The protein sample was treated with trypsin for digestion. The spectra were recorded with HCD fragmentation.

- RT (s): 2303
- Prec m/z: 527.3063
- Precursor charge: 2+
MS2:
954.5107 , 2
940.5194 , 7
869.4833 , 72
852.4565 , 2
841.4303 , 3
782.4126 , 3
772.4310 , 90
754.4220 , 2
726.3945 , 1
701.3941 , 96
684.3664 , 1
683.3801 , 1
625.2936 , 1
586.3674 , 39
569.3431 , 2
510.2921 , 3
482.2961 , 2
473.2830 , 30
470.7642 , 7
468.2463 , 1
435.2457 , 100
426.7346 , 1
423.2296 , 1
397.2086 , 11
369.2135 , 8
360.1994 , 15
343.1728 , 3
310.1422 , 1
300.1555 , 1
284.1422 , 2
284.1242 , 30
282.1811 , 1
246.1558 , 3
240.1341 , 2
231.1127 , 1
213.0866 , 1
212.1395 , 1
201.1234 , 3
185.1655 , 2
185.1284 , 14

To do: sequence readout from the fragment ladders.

With a charge of 2+, the precursor at m/z 527.3063 amounts to 1052.598 Da as a neutral molecule.

From the C-terminus, the y series, with water plus one proton (19.018) as its origin:
y2 246.1558: +227.1380 = a gap consistent with A + R, or L/I + N, or Q + V
y3 360.1994: +114.0436 = N
y4 473.2830: +113.0836 = L/I
y5 586.3674: +113.0844 = L/I
y6 701.3941: +115.0267 = D
y7 772.4310: +71.0369 = A
y8 869.4833: +97.0523 = P
y9 940.5194: +71.0361 = A
Remainder from the last y ion to MH+: 113.09 = L/I

For the b series, read from the N-terminus and start from a proton (1.007):
b2 185.1284: +184.1211 = a gap consistent with A + L/I
b3 282.1811: +97.0527 = P
b? 468.2463: +186.0652 = a gap consistent with W, or A + D, or E + G

Sequence with mass gaps: LAPADLLN[gap 227.1380]. Read L as L or I.

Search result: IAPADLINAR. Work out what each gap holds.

227.1380 = AR (calculated 227.138)
Its calculated mass is 1052.598 Da, and the precursor gives 1052.598.

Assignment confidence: 99%
Annotation:
| m/z | ion |
|---|---|
| 185.1284 | b2 |
| 240.1341 | int(APA) |
| 246.1558 | y2 |
| 282.1811 | b3 |
| 284.1242 | int(PAD) |
| 300.1555 | int(ADL) |
| 343.1728 | y3-NH3 |
| 360.1994 | y3 |
| 397.2086 | int(PADL) |
| 426.7346 | y8-NH3++ |
| 435.2457 | y8++ |
| 468.2463 | b5 |
| 470.7642 | y9++ |
| 473.2830 | y4 |
| 510.2921 | int(PADLI) |
| 569.3431 | y5-NH3 |
| 586.3674 | y5 |
| 683.3801 | y6-H2O |
| 684.3664 | y6-NH3 |
| 701.3941 | y6 |
| 754.4220 | y7-H2O |
| 772.4310 | y7 |
| 852.4565 | y8-NH3 |
| 869.4833 | y8 |
| 940.5194 | y9 |